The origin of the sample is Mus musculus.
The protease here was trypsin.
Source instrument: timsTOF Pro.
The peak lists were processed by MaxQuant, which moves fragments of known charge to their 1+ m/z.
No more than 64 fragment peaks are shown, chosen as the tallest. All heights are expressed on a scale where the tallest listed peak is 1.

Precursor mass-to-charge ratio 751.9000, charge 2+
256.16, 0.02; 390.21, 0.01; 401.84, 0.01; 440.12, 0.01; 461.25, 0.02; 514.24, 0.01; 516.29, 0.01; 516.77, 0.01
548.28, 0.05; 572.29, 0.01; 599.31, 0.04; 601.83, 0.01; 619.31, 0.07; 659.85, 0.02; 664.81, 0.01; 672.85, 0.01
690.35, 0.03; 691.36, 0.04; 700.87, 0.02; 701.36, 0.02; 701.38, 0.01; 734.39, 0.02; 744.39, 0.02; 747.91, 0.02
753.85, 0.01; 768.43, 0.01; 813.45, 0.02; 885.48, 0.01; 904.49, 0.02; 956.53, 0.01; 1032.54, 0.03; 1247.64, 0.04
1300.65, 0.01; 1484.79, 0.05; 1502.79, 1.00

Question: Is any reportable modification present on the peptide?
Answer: Yes. The peptide carries the following: hydroxyisobutyrylation on K7.

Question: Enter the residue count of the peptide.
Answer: The peptide has 14 residues.

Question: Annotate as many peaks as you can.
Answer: {"y3": 390.21, "y4": 461.25, "y5": 548.28, "y6": 619.31, "y7": 690.35, "y8": 904.49, "y9": 1032.54, "y9++": 516.77, "y11": 1247.64, "y12++": 659.85, "b3": 256.16, "b6": 599.31, "b7": 813.45, "y10-NH3++": 572.29, "y12-H2O": 1300.65, "precursor": 1502.79}

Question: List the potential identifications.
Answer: ALASQQK(+86.04)AASAQSR, probability 0.90

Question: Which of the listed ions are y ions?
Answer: y3, y4, y5, y6, y7, y8, y9, y11 and y12.

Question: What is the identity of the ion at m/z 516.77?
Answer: The annotation at m/z 516.77 is y9++, which stands for the last 9 residues (QKAASAQSR), charge 2+.

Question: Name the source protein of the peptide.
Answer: 3-ketoacyl-CoA thiolase A, peroxisomal (Acaa1a, Q921H8), residues 203 to 216 (shared; other genes: 1).